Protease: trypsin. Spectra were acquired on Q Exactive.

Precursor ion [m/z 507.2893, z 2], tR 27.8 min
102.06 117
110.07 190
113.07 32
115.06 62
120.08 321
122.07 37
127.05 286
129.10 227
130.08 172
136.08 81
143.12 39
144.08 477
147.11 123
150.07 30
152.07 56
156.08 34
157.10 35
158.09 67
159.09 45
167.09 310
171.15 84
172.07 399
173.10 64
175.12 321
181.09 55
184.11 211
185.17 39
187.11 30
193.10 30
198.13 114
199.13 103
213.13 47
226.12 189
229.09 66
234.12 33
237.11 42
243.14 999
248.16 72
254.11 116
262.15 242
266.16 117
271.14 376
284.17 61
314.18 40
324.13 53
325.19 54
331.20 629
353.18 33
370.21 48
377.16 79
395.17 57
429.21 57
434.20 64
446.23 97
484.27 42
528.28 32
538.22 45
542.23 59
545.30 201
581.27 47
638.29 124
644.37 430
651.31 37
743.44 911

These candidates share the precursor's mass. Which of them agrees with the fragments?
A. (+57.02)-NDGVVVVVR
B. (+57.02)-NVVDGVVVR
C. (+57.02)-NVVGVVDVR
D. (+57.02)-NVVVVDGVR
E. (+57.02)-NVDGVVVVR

D: (+57.02)-NVVVVDGVR. Matches among the b and y ions: 2 for A, 6 for B, 6 for C, 9 for D and 4 for E.

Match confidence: 90%
Peaks accounted for: a1 at 144.08; int GV at 157.10; y1-17 at 158.09; b1 at 172.07; y1 at 175.12; a2 at 243.14; b2-17 at 254.11; b2 at 271.14; y3-17 at 314.18; y3 at 331.20; b3-17 at 353.18; b3 at 370.21; y4-17 at 429.21; y4 at 446.23; y5-17 at 528.28; y5 at 545.30; y6 at 644.37; y7 at 743.44